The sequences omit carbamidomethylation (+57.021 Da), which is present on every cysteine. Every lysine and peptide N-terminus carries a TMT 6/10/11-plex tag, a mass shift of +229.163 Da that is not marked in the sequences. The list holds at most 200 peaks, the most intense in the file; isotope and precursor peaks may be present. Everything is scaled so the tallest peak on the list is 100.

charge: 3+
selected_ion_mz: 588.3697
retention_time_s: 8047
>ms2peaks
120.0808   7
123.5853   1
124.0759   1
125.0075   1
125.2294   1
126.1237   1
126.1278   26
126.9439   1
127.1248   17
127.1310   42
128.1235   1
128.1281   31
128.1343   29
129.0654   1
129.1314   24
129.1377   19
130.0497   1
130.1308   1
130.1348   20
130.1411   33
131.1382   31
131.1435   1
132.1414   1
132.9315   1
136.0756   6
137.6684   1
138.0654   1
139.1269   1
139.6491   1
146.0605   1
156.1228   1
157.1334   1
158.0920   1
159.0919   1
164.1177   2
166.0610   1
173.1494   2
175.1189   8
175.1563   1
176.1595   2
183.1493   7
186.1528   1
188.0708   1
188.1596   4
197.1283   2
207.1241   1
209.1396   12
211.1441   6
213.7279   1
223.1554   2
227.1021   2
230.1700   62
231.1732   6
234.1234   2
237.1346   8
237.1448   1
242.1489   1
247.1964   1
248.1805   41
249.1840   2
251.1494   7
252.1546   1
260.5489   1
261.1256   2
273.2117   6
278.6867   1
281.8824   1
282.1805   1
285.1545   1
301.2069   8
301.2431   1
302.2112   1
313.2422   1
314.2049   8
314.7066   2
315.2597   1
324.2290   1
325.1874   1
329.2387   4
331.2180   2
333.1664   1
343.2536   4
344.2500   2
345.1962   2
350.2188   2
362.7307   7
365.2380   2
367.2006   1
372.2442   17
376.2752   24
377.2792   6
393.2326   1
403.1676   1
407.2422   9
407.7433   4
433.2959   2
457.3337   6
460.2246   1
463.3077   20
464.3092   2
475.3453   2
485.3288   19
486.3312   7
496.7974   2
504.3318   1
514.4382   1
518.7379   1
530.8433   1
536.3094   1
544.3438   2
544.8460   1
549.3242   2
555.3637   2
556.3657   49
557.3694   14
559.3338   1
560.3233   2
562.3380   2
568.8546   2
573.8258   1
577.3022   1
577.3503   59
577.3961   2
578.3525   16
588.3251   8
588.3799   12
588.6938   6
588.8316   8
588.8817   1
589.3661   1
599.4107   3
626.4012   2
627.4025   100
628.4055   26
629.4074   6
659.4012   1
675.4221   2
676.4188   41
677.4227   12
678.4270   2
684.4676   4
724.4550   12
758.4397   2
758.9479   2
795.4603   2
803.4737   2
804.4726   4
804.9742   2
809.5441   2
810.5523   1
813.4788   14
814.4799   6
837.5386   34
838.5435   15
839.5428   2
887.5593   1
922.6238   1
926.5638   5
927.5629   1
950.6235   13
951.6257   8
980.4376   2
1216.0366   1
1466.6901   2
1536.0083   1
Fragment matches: 376.2752 y1 +K, 463.3077 y2 +S, 577.3503 y3 +N, 676.4188 y4 +V, 813.4788 y5 +H, 407.2422 y5^2+, 926.5638 y6 +L, 568.8546 y8^2+ +PI, 301.2069 b1 +A, 372.2442 b2 +A, 485.3288 b3 +I, 556.3657 b4 +A, 627.4025 b5 +A, 724.4550 b6 +P, 837.5386 b7 +I, 950.6235 b8 +L, 544.3438 b9^2+ +H, 560.3233 y3-17, 795.4603 y5-18, 273.2117 a1, 344.2500 a2, 457.3337 a3, 599.4107 a5, 809.5441 a7, 922.6238 a8, 183.1493 int(PI-28), 209.1396 int(HV-28), 211.1441 int(PI), 223.1554 int(LH-28), 237.1346 int(HV), 251.1494 int(LH), 282.1805 int(API), 324.2290 int(PIL), 350.2188 int(LHV), 230.1700 cleaved tag, 126.1237 tag reporter, 126.1278 tag reporter, 127.1248 tag reporter, 127.1310 tag reporter, 128.1235 tag reporter, 128.1281 tag reporter, 128.1343 tag reporter, 129.1314 tag reporter, 129.1377 tag reporter, 130.1308 tag reporter, 130.1348 tag reporter, 130.1411 tag reporter, 131.1382 tag reporter, 131.1435 tag reporter, 132.1414 tag reporter isotope, 231.1732 cleaved tag isotope, 252.1546 int(LH) isotope, 302.2112 b1 isotope, 377.2792 y1 isotope, 407.7433 y5^2+ isotope, 464.3092 y2 isotope, 486.3312 b3 isotope, 544.8460 b9^2+ isotope, 557.3694 b4 isotope, 578.3525 y3 isotope, 628.4055 b5 isotope, 629.4074 b5 2nd isotope, 677.4227 y4 isotope, 678.4270 y4 2nd isotope, 810.5523 a7 isotope, 814.4799 y5 isotope, 838.5435 b7 isotope, 839.5428 b7 2nd isotope, 927.5629 y6 isotope, 951.6257 b8 isotope
Candidates, best first:
- AAIAAPILHVNSK 0.99
Molecular formula: C75[13C]8H141N19[15N]2O20 | Calculated monoisotopic mass: 1762.0871 Da | Matched intensity: 80% | Backbone bonds with an ion: 12 of 12 | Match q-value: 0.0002 | From protein: Glutathione hydrolase 5 proenzyme (GGT5, P36269) | Stretches of unproven order: none

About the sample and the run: Material from Homo sapiens was analysed. Sample conditions: material: lung tissue; clinical group: never-smoker lung adenocarcinoma without EGFR or ALK alteration; extract: tryptic peptides, high-pH reversed-phase fraction, global proteome; fraction: 24. Proteolysis: trypsin. MS2 spectra: HCD, acquired on Q Exactive.